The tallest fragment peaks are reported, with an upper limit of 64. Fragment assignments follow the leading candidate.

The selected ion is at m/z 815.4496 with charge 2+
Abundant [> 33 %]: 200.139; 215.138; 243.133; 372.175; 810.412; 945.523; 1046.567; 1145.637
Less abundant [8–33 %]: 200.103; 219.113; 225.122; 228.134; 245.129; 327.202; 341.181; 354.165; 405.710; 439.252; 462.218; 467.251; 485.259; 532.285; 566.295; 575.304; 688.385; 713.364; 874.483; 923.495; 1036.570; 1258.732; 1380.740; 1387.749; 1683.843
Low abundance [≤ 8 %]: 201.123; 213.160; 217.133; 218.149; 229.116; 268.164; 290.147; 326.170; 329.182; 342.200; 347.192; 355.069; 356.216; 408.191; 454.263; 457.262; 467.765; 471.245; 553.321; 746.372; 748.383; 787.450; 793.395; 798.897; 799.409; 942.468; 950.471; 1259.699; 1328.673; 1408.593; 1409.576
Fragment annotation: y2 218.149; y3 347.192; y4 462.218; y5 575.304; y6 688.385; y7 787.450; y8 874.483; y9 945.523; y10 1046.567; y11 1145.637; y12 1258.732; b2 243.133; b3 372.175; b4 485.259; y2-H2O 200.139; y2-NH3 201.123; y3-H2O 329.182; b2-H2O 225.122; b3-H2O 354.165; b4-H2O 467.251; a2 215.138; a4 457.262; int(IV) 213.160; int(LD) 229.116; int(EIV) 342.200; int(IEI) 356.216; int(LLDE) 471.245
First choice: EIEIVTASVLLDEAK [confident, 99%]
Elemental formula: C72H124N16O26
Error: -1.6 ppm
Intensity explained: 61%
Backbone bonds with an ion: 12 of 14

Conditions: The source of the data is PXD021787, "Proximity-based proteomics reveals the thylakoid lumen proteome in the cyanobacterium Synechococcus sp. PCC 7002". Organisms in this study: Synechococcus sp. and Picosynechococcus sp. PCC 7002. APEX2 proximity labelling was used to map the thylakoid lumen proteome of the cyanobacterium Synechococcus sp. PCC 7002. Biotinylated proteins from cells expressing lumen-targeted PsbU-APEX2 were compared with those from cells expressing cytoplasmic GFP-APEX2 (two independent samples each) by label-free proteomics. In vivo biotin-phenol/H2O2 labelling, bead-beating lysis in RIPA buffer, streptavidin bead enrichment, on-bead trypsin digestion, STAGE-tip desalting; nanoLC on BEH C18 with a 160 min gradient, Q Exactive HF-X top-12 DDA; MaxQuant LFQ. Conditions of this sample: strain: PCC 7002; material: cells; medium: A+ medium, 37 °C, continuous light; treatment: biotin-phenol 2.5 mM 30 min then H2O2 10 mM 1 min (APEX2 labelling); extract: streptavidin enrichment of biotinylated proteins, on-bead trypsin digest. The sample was digested using trypsin. Instrument for these spectra: Q Exactive HF-X. Peaks come from MaxQuant's processed lists, in which most multiply charged fragments are given as 1+.